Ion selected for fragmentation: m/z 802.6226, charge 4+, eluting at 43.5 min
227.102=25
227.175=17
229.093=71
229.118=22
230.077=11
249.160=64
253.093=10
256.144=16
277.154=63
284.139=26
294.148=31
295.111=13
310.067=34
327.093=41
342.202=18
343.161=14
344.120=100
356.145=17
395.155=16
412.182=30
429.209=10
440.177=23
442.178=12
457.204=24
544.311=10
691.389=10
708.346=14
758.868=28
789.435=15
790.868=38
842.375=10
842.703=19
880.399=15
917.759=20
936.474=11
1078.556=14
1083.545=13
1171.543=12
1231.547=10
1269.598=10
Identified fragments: [(294.148, "y2 +KM(+15.99)"), (1078.556, "y9"), (790.868, "y13^2"), (842.375, "y20^3"), (917.759, "y22^3 +LI"), (229.093, "b2 +NN"), (344.120, "b3 +D"), (457.204, "b4 +I"), (758.868, "y13-CH4SO^2"), (327.093, "b3-NH3"), (440.177, "b4-NH3"), (429.209, "a4"), (342.202, "internal-DIL"), (343.161, "internal-NDI"), (356.145, "internal-PEE"), (842.703, "y20^3 M+1")]
Suggested sequence: NNDILIWDHEEFTPEEM(+15.99)AEIRDSLKM(+15.99)
Probability: 90%
Runners-up: none close
Modified residues: oxidation on M17 and oxidation on M26
Calculated mass: 3206.4536 Da
Matched intensity: 50%
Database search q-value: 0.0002

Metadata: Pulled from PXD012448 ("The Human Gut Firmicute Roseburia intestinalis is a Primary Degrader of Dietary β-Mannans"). The sample was taken from Roseburia intestinalis L1-82. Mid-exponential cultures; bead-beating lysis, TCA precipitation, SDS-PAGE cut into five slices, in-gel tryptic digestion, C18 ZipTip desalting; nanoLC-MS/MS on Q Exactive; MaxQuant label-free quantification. Sample details: strain: L1-82; genome: PRJNA30005; medium: YCFA with 0.5% glucose; time: mid-exponential phase. The digestion used trypsin. Measured on Q Exactive (HCD).